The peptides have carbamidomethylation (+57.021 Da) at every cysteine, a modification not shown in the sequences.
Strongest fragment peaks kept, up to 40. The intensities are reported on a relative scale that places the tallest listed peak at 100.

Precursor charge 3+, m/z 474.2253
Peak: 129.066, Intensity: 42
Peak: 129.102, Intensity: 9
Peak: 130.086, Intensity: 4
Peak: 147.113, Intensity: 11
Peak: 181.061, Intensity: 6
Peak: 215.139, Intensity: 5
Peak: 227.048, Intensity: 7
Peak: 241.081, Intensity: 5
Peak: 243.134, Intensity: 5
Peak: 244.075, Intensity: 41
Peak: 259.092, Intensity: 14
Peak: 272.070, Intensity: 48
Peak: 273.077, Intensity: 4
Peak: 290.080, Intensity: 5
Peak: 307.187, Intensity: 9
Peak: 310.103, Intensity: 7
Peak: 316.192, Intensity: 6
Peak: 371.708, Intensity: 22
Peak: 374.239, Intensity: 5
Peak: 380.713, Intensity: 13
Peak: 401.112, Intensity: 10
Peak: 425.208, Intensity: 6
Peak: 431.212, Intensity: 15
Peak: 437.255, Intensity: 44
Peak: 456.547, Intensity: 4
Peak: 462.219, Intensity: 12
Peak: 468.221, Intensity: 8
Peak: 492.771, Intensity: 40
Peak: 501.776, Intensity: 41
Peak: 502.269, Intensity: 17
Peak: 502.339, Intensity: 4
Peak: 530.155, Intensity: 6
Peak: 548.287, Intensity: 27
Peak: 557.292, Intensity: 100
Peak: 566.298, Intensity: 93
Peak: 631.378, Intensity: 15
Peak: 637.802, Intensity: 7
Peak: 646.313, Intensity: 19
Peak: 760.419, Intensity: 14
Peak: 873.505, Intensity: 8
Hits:
* ECEELEEKNIK - 0.99
Mods: only the fixed ones
Error: -0.8 ppm
Intensity explained: 77%
Bonds covered: 9 of 10
Precursor neutral mass: 1419.654 Da
Order not fixed by the main ion series: N9-I10
Peaks accounted for:
ion	m/z
y9-H2O 2+	557.292
y9 2+	566.298
b2-H2O	272.070
y7 2+	437.255
y8 2+	501.776
y8-H2O 2+	492.771
y6-H2O 2+	371.708
y10 2+	646.313
y5	631.378
y10 3+	431.212
y6	760.419
internal EE	259.092
y6 2+	380.713
y1	147.113
b3-H2O	401.112
y1-H2O	129.102
y5-H2O 2+	307.187
parent-H2O 3+	468.221
y7	873.505
y10-NH3 2+	637.802
y5 2+	316.192
b4-H2O	530.155
y3	374.239
internal EL	243.134
internal EE-H2O	241.081
b2	290.080
internal EL-CO	215.139
y4	502.339
y1-NH3	130.086

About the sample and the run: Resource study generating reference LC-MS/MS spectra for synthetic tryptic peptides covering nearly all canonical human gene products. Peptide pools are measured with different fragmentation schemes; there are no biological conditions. Sample details: run type: standard. These are HCD spectra. The peptides are synthetic standards.